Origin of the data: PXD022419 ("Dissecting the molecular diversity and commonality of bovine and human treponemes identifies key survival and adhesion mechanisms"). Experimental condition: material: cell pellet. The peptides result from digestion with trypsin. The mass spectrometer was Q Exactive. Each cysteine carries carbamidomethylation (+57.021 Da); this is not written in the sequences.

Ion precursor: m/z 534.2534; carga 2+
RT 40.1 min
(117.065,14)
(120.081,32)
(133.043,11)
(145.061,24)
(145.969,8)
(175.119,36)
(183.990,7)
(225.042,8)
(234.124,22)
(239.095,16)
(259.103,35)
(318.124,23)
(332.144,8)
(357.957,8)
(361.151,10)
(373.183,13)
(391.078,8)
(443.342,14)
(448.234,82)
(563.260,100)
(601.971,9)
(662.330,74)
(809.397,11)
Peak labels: 175.119 [y1], 448.234 [y3], 563.260 [y4], 662.330 [y5], 809.397 [y6], 145.061 [b2], 259.103 [b3], 318.124 [y2-NH3], 117.065 [a2], 120.081 [immonium F], 133.043 [immonium C(cam)]
Top hit: SGNFVDLCR [0.99]
Calculated mass: 1066.4866 Da | Share of listed intensity explained: 77% | Bond coverage: 6 of 8 | Protein: Threonine--tRNA ligase (thrS, A0AA87NLQ4) | Protein positions: 115-123 | Neutral mass: 1066.492 Da | Order taken from the database: S1-G2, L7-C8